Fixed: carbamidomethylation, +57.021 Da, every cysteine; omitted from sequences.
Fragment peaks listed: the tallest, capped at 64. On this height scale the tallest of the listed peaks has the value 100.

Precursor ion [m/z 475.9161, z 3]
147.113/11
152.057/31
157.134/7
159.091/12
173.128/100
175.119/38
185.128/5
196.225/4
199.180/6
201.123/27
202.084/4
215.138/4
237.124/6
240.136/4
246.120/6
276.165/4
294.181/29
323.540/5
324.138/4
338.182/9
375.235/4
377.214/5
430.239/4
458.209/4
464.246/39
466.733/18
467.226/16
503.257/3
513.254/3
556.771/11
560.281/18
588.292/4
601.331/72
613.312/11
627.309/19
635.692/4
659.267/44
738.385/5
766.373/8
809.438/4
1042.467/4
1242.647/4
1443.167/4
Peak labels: y1 175.12; y3 375.24; y5 601.33; y6 738.39; y9²⁺ 513.25; y10²⁺ 556.77; y11²⁺ 613.31; b2 201.12; a2 173.13
Candidate: SILSDTAHPESLR (0.99)
PTMs: none
Molecular formula: C60H100N18O22
Precursor mass error: +0.4 ppm
Bonds covered: 7 of 12
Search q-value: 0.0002
From protein: Kettin homolog (ketn-1, V6CLP5)
Position in protein: 1958-1970
Organism: Caenorhabditis elegans
Precursor neutral mass: 1424.726 Da

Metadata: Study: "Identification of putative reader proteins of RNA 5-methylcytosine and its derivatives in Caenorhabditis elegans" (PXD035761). The analysed material came from Caenorhabditis elegans. The sample: material: whole worm lysate, RNA bait pulldown; time: gravid adult; medium: NGM plates with E. coli HB101. Proteins were cut into peptides with trypsin. Data were collected on Q Exactive. Processing: isotope clusters collapsed and converted to charge 1; other peaks left as measured.